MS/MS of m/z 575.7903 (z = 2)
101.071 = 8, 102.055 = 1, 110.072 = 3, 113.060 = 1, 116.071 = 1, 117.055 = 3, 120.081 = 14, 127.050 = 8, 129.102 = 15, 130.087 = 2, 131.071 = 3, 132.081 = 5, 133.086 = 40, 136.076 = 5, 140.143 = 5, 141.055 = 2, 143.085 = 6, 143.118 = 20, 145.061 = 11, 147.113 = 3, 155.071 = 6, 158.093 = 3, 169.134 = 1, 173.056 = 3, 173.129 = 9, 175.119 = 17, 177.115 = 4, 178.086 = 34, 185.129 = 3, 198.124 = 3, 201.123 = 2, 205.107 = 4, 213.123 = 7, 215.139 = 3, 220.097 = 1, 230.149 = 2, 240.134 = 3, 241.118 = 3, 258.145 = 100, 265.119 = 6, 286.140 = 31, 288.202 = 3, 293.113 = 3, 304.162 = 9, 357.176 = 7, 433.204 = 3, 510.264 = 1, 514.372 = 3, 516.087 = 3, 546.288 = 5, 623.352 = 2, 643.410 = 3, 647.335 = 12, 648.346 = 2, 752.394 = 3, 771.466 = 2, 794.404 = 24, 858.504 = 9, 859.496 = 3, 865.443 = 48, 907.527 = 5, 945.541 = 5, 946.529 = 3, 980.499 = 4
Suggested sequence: [+57.0215]-DLAFTLEER
Confidence: likely, 80%
Could also be: D[+57.0215]LAFTLEER (long shot, 5%)
Assignments (first sequence): 102.055 immonium E, 120.081 immonium F, 145.061 a1, 158.093 y1-NH3, 173.056 b1, 175.119 y1, 185.129 internal LA, 215.139 internal TL, 258.145 a2, 286.140 b2, 304.162 y2, 357.176 b3, 433.204 y3, 546.288 y4, 647.335 y5, 794.404 y6, 865.443 y7

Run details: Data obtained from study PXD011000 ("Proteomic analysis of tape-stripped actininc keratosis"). Sample organism: Homo sapiens. Protein cleavage by trypsin. Instrument: Q Exactive, HCD.